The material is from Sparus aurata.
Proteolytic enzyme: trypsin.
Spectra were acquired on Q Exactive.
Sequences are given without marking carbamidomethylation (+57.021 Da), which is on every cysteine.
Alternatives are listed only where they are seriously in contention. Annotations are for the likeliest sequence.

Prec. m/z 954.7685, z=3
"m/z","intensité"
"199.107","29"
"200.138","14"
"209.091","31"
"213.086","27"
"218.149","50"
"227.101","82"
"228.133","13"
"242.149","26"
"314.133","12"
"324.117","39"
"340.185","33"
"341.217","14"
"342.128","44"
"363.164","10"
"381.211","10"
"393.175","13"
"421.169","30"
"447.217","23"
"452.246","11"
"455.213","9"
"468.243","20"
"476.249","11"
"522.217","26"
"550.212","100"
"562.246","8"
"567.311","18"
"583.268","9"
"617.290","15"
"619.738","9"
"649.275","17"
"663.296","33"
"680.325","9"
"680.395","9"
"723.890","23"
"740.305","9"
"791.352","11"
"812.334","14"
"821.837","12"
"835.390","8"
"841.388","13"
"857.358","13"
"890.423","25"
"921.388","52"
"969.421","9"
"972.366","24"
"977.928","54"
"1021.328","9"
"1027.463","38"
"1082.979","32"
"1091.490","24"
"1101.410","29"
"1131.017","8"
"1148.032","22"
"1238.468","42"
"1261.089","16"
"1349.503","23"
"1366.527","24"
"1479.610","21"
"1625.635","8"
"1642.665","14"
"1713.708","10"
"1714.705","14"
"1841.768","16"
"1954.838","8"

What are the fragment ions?
218.149 is y2 +AK; 447.217 is y4 +ND; 562.246 is y5 +D; 649.275 is y6 +S; 812.334 is y7 +Y; 972.366 is y8 +C; 1101.410 is y9 +E; 1238.468 is y10 +H; 619.738 is y10++; 1366.527 is y11 +Q; 1479.610 is y12 +I; 740.305 is y12++; 1642.665 is y13 +Y; 821.837 is y13++; 1713.708 is y14 +A; 857.358 is y14++; 1841.768 is y16 +GA; 921.388 is y16++; 1954.838 is y17 +L; 977.928 is y17++; 1027.463 is y18++ +V; 1091.490 is y19++ +Q; 1148.032 is y20++ +L; 1261.089 is y22++ +PE; 227.101 is b2 +EP; 342.128 is b3 +D; 200.138 is y2-H2O; 1349.503 is y11-NH3; 1625.635 is y13-NH3; 969.421 is y17-NH3++; 1082.979 is y19-NH3++; 209.091 is b2-H2O; 324.117 is b3-H2O; 421.169 is b4-H2O; 550.212 is b5-H2O; 663.296 is b6-H2O; 791.352 is b7-H2O; 890.423 is b8-H2O; 199.107 is a2; 314.133 is a3; 213.086 is internal PD; 228.133 is internal QV; 242.149 is internal LQ; 340.185 is internal PEL; 341.217 is internal LQV; 363.164 is internal GAAY; 455.213 is internal DPEL; 468.243 is internal PELQ; 476.249 is internal AYIQ; 567.311 is internal PELQV; 680.325 is internal PDPELQ; 680.395 is internal PELQVL; 1714.705 is y14 M+1

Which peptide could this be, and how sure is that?
EPDPELQVLGAAYIQHECYSDNDAK
Est. probability: 0.99
Other candidates: n/a

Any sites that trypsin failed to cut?
No, none.